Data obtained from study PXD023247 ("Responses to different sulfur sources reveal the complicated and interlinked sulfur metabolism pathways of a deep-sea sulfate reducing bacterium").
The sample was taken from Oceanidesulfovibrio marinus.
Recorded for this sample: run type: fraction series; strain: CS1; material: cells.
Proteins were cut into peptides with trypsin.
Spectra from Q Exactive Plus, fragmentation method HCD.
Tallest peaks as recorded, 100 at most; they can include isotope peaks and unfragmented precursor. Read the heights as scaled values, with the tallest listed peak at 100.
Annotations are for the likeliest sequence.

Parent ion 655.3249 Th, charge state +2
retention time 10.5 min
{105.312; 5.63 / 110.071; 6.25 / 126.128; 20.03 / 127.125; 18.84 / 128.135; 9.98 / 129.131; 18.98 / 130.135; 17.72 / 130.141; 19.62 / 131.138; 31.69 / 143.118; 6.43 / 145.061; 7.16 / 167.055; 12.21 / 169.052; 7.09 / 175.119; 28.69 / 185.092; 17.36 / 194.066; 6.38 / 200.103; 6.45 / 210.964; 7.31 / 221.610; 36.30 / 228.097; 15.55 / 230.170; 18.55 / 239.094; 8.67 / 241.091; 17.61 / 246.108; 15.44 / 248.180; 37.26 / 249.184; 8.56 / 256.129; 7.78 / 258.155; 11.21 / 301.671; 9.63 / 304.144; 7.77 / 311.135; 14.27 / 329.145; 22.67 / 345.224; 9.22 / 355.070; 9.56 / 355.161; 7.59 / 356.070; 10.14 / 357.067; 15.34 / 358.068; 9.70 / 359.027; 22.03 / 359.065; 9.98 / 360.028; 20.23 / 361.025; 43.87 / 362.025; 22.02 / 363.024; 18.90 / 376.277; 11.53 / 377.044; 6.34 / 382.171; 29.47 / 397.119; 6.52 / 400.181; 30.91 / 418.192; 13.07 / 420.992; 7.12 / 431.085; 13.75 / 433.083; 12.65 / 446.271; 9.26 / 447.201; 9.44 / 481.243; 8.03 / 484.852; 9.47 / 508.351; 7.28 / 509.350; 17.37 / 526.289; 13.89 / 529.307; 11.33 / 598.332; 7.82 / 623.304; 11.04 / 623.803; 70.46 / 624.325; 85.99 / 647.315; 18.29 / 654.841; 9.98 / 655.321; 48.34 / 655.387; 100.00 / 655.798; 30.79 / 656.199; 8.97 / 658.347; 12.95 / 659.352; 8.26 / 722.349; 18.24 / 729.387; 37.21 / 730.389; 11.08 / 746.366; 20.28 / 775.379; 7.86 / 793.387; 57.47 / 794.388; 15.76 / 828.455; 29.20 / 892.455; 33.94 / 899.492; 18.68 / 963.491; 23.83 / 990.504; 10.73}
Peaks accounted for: 175.119 = y1, 345.224 = y3, 446.271 = y4, 722.349 = y6, 793.387 = y7, 892.455 = y8, 963.491 = y9, 145.061 = b2, 246.108 = b3, 418.192 = b5, 529.307 = y5-CH4SO, 658.347 = y6-CH4SO, 729.387 = y7-CH4SO, 775.379 = y7-H2O, 828.455 = y8-CH4SO, 899.492 = y9-CH4SO, 228.097 = b3-H2O, 329.145 = b4-H2O, 400.181 = b5-H2O, 655.321 = p²⁺, 126.128 = reporter, 127.125 = reporter, 128.135 = reporter, 129.131 = reporter, 130.135 = reporter, 130.141 = reporter, 131.138 = reporter, 659.352 = y6-CH4SO 13C, 730.389 = y7-CH4SO 13C, 794.388 = y7 13C
Assignment: SGTTAVAEM[+15.9949]TAVR
Assignment confidence: 99%
Mods: oxidation on M9; Monoisotopic mass: 1308.6344 Da; Mass error: +0.7 ppm; Explained intensity: 39%; Source protein: Sigma-54-dependent Fis family transcriptional regulator (E8L03_20155, A0ABX6NMZ3); Position in protein: 5-17; Protein's organism: Oceanidesulfovibrio marinus; Observed mass: 1308.635 Da